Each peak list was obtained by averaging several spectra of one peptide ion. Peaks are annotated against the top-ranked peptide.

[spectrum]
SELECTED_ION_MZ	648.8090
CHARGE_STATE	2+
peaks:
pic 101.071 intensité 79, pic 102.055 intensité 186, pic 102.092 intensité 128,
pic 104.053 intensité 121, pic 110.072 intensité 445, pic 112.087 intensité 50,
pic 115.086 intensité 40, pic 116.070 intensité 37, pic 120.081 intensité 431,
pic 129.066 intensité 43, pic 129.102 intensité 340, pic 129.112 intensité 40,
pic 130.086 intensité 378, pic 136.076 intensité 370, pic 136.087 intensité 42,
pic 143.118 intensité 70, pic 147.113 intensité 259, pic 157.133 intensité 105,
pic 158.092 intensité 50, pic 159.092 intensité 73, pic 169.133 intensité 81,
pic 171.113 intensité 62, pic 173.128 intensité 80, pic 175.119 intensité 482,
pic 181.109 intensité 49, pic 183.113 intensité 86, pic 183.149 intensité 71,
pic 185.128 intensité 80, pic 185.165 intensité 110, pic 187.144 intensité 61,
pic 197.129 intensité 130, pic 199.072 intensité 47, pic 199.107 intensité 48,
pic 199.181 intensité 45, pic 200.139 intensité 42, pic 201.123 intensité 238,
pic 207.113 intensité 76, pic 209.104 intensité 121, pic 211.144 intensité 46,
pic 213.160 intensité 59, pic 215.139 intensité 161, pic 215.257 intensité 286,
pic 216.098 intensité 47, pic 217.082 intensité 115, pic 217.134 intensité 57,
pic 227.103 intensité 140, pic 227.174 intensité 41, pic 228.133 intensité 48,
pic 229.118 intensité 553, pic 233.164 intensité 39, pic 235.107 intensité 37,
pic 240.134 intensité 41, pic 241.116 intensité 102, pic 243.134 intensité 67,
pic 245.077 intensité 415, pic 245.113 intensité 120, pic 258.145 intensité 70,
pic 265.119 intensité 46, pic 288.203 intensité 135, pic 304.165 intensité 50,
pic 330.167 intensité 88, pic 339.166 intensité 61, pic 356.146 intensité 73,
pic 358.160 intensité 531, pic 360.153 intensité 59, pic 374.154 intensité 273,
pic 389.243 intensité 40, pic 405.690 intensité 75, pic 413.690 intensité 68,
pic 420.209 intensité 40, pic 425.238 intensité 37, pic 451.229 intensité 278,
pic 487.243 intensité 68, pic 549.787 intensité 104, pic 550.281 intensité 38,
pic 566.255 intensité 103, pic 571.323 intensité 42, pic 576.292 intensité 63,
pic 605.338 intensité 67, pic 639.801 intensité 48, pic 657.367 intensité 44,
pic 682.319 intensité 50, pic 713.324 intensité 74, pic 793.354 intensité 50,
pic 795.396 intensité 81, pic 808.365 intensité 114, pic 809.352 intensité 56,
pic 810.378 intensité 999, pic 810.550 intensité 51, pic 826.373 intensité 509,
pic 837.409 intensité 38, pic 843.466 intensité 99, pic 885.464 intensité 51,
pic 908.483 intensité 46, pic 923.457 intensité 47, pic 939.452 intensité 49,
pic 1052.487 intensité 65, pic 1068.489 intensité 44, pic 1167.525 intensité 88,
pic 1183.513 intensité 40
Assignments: 102.055 = imm(E); 112.087 = imm(R-NH3); 120.081 = imm(F); 129.112 = imm(R); 158.092 = y1-NH3+; 175.119 = y1+; 201.123 = a2+; 229.118 = b2+; 304.165 = y2+; 330.167 = a3+; 356.146 = internal DEI[+15.9949]-H2O; 358.160 = b3+; 360.153 = internal PFD; 374.154 = internal DEI[+15.9949]; 405.690 = y6++; 451.229 = y3+; 487.243 = b4+; 566.255 = y4+; 639.801 = p-H2O++; 713.324 = y5+; 793.354 = y6-NH3+; 810.378 = y6+; 939.452 = y7+; 1068.489 = y8+; 1183.513 = y9+
Proposed sequence: IDEI[+15.9949]PFDFER
Certainty: confident
Mods: oxidation on I4
Formula: C59H85N13O20
Bond coverage: 9 of 9
Taxon: Escherichia coli
Order not fixed by the main ion series: none

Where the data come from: The biological material was derived from Escherichia coli. MS/MS fragmentation: HCD.